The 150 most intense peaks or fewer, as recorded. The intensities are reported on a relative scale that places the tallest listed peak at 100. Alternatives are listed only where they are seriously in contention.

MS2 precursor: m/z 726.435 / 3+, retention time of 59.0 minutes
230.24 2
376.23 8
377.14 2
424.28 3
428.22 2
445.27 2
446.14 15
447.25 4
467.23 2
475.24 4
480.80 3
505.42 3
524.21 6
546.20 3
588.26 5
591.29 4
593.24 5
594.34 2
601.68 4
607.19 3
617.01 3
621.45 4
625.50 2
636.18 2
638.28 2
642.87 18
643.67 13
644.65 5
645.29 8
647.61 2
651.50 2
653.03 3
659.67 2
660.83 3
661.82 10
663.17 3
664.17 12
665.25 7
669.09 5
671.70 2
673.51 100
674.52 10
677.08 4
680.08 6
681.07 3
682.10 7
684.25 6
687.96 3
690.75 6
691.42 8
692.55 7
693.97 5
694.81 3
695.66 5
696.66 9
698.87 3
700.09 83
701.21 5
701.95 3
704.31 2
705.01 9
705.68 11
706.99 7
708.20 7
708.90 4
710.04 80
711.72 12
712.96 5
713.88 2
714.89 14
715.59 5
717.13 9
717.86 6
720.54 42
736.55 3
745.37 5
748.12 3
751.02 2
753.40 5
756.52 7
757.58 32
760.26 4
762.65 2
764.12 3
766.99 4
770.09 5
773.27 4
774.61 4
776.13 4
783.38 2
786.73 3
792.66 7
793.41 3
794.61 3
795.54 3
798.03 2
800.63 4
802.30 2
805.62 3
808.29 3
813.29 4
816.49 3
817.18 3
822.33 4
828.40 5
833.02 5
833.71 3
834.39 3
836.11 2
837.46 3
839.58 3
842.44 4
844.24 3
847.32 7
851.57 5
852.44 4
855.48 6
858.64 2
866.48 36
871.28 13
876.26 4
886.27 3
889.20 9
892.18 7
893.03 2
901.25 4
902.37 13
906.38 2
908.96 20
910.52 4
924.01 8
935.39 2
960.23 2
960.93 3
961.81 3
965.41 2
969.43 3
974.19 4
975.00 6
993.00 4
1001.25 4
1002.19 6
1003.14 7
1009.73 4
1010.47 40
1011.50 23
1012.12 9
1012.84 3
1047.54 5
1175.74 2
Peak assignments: y1+ +K[TMT6plex] (376.23); y5+ (1047.54); y9++ (757.58); y11++ +FA (866.48); y12++ +D (924.01); b2+ +[TMT6plex]-TD (446.14); b3+ +F (593.24); b4+ +A (664.17); b6+ +PQ (889.20); y8-H2O++ (700.09); b6-H2O+ (871.28); p-H2O+++ (720.54); y1+ iso1 (377.14); b2+ iso1 (447.25); b3+ iso1 (594.34); b4+ iso1 (665.25)
First choice: [TMT6plex]-TDFAPQLQSLNK[TMT6plex]K[TMT6plex] (confidence 0.99)
Calculated mass: 2176.2824 Da
Organism: Mus musculus

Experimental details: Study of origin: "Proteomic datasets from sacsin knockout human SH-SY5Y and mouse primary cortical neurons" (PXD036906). The sample material stems from Mus musculus. The enzyme used for digestion was trypsin. Fragmentation method: CID. Expect fragment mass errors of up to 0.5 m/z.